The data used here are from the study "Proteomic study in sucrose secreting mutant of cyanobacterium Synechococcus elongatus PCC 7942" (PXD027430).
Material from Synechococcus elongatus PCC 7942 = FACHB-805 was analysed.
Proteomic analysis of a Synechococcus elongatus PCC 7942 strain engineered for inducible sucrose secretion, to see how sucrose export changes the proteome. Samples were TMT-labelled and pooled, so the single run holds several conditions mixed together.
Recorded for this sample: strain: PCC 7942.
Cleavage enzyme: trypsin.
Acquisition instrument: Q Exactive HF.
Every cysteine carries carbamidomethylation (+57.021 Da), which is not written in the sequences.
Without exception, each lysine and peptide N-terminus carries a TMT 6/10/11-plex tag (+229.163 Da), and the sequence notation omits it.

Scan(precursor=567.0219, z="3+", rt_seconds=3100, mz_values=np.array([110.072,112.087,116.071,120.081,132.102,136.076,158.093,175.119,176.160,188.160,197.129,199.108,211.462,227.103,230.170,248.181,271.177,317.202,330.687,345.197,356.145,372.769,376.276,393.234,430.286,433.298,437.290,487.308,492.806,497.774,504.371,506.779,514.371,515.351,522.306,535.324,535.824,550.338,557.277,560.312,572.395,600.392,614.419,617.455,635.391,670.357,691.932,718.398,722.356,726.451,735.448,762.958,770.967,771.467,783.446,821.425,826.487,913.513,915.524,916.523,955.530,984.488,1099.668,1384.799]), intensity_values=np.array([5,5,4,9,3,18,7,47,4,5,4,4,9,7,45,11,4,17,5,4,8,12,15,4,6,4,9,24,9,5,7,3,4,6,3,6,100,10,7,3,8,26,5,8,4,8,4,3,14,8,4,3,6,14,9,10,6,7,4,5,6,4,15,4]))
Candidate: SLGLPEEIVKR (near certain)
PTMs: only the fixed ones
Calculated monoisotopic mass: 1698.0446 Da
Backbone bonds with an ion: 7 of 10
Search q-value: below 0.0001
Residues the ladder does not order: P5-E6, I8-K10
Labelled peaks: 112.09 (immonium R-NH3) | 158.09 (y1-NH3) | 175.12 (y1) | 230.17 (intact tag) | 317.20 (b1) | 356.15 (internal-PEE) | 372.77 (y4++) | 430.29 (b2) | 437.29 (y5++) | 487.31 (b3) | 492.81 (y6-H2O++) | 515.35 (y2-NH3) | 550.34 (y7++) | 572.40 (a4) | 600.39 (b4) | 614.42 (y3-NH3) | 635.39 (y9++) | 691.93 (y10++) | 826.49 (b6) | 955.53 (b7) | 1099.67 (y7)